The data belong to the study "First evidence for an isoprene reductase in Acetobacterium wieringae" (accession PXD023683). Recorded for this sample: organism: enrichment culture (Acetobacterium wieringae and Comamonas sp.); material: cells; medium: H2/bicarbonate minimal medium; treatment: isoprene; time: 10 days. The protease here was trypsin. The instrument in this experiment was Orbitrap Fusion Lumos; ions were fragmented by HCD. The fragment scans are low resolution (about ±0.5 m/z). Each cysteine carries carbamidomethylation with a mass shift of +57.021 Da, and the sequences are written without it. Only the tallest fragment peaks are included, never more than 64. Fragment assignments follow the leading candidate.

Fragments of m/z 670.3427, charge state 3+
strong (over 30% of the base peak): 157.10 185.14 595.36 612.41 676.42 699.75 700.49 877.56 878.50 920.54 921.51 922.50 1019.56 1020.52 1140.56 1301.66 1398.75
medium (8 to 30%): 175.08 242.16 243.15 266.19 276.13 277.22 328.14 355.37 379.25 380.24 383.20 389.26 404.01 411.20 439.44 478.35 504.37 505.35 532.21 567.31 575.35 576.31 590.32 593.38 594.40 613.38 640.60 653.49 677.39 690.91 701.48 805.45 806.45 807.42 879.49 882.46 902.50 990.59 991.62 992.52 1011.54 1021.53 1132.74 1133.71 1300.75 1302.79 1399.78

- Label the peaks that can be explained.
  [(276.13, "y2+"), (389.26, "y3+"), (504.37, "y4+"), (575.35, "y5+"), (676.42, "y6+"), (805.45, "y7+"), (920.54, "y8+"), (1019.56, "y9+"), (1132.74, "y10+"), (1300.75, "y12+"), (699.75, "y13++"), (185.14, "b2+"), (242.16, "b3+"), (612.41, "b8+"), (355.37, "b9++"), (404.01, "b10++"), (877.56, "b11+"), (439.44, "b11++"), (990.59, "b12+"), (902.50, "y8-H2O+"), (593.38, "y11-H2O++"), (595.36, "b8-NH3+"), (157.10, "a2+")]

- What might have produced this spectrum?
  AIGAGAGNPPALVDETADIEK (near certain, 99%)